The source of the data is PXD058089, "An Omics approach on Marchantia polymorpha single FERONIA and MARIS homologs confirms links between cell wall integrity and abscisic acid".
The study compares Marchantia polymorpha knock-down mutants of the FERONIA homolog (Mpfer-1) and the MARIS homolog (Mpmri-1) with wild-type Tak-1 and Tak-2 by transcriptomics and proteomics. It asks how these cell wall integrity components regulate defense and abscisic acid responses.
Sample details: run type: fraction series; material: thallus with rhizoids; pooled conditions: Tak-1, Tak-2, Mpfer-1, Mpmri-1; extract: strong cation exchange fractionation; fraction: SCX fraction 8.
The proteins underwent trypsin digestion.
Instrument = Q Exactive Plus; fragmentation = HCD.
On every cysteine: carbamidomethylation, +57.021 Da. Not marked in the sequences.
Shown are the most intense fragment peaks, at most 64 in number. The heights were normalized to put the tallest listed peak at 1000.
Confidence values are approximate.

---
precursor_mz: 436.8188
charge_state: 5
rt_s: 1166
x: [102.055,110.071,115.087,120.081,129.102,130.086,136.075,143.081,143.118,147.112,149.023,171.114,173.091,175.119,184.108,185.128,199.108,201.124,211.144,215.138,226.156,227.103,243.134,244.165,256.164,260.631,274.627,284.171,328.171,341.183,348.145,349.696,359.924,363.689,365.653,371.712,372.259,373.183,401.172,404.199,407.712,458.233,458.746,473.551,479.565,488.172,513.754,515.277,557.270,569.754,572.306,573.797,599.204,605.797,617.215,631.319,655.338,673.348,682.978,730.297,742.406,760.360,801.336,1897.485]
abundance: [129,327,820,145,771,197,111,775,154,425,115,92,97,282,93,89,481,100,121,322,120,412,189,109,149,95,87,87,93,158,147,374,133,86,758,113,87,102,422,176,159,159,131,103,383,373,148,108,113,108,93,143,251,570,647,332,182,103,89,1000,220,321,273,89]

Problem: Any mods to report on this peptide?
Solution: Yes, as follows: oxidation on M14.

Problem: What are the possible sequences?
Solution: KVDTAGTAPEPSHM[Oxidation]PESGPKK
Estimated probability: 99%

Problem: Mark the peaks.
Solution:
- 129.10: y(1)-H2O
- 605.80: y(11)++
- 147.11: y(1)
- 479.57: y(13)+++
- 110.07: H immonium
- 742.41: y(7)
- 130.09: y(1)-NH3
- 655.34: b(7)-H2O
- 404.20: y(11)+++
- 513.75: y(9)++
- 573.80: y(11)-CH4SO++
- 102.06: E immonium
- 211.14: b(2)-NH3
- 557.27: y(10)++
- 371.71: y(7)++
- 515.28: b(5)
- 673.35: b(7)
- 328.17: b(7)-H2O++
- 572.31: b(6)
- 372.26: y(3)
- 363.69: b(8)-H2O++

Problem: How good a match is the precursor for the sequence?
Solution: The calculated value is m/z 436.8189, and the resulting error is -0.1 ppm.

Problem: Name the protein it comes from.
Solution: Dihydrolipoamide acetyltransferase component of pyruvate dehydrogenase complex (AXG93_3256s1060, A0A176VKM5), residues 815 to 835; number of other genes with the same peptide: 1.

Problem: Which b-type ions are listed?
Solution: b5, b6 and b7.